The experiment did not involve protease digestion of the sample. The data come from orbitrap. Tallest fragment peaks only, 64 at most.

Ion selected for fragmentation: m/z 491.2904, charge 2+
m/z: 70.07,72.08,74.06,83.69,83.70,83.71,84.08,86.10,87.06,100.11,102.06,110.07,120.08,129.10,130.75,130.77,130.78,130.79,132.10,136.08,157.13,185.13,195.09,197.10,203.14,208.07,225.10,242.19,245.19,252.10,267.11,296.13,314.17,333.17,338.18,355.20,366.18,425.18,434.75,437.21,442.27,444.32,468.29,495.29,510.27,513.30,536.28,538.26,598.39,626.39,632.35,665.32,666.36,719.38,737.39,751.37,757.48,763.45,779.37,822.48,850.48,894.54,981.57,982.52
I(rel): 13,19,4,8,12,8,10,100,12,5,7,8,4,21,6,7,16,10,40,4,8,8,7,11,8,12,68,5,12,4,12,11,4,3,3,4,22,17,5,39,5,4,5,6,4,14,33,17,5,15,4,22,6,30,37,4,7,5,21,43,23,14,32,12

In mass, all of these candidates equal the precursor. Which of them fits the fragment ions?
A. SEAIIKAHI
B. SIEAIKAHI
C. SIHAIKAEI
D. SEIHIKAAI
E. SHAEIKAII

Choose E, SHAEIKAII. How many b and y ions does each candidate match? 4 for A, 4 for B, 4 for C, 4 for D and 12 for E.

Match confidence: 99%
Explained peaks:
| m/z | ion |
|---|---|
| 84.08 | immonium K-NH3 |
| 86.10 | immonium L/I |
| 102.06 | immonium E |
| 110.07 | immonium H |
| 132.10 | y1 |
| 157.13 | int. AI-CO |
| 185.13 | int. AI |
| 197.10 | a2 |
| 225.10 | b2 |
| 242.19 | int. IK |
| 245.19 | y2 |
| 296.13 | b3 |
| 314.17 | int. AEI |
| 425.18 | b4 |
| 442.27 | int. AEIK |
| 444.32 | y4 |
| 510.27 | a5 |
| 538.26 | b5 |
| 666.36 | b6 |
| 719.38 | b7-H2O |
| 737.39 | b7 |
| 757.48 | y7 |
| 822.48 | a8 |
| 850.48 | b8 |
| 894.54 | y8 |
| 981.57 | p |